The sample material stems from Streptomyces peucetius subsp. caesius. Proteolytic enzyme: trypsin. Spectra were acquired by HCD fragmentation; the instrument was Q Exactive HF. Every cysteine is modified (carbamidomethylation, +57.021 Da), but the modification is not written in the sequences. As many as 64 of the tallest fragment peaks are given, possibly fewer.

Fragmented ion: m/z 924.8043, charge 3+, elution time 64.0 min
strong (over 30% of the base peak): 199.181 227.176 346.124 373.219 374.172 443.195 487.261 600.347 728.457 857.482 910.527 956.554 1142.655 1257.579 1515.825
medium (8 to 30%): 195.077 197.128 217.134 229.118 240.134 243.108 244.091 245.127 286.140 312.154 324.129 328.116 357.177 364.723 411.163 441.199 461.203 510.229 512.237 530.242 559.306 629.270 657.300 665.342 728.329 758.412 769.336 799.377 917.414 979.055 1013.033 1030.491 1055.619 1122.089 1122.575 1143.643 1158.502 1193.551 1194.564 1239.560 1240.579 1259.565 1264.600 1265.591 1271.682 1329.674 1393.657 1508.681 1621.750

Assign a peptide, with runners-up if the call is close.
ETDLAAFSHADVPFESVVEKLNPTR
ID confidence: high

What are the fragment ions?
  956.554 y8
  1515.825 y13
  1257.579 b12
  857.482 y7
  600.347 y5
  1142.655 y10
  487.261 y4
  346.124 b3
  374.172 int(PFE)
  373.219 y3
  245.127 int(PF)
  758.412 y13^2+
  1158.502 b11
  217.134 int(PF-CO)
  312.154 int(DVP)
  1239.560 b12-H2O
  512.237 b5-H2O
  328.116 b3-H2O
  229.118 int(DL)
  411.163 int(SHAD)
  1271.682 y11
  441.199 b4-H2O
  1122.089 y20^2+
  461.203 int(PFES)
  1013.033 y18^2+
  286.140 int(ADV)
  364.723 y6^2+
  1055.619 y9
  197.128 int(VP)
  530.242 b5
  324.129 int(HAD)

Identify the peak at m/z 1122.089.
m/z 1122.089 is assigned as y20^2+, that is, the last 20 residues (AFSHADVPFESVVEKLNPTR), charge 2+.

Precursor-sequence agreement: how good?
From the calculated m/z, 924.7995, an error of +5.2 ppm follows.

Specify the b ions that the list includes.
b3, b5, b11 and b12.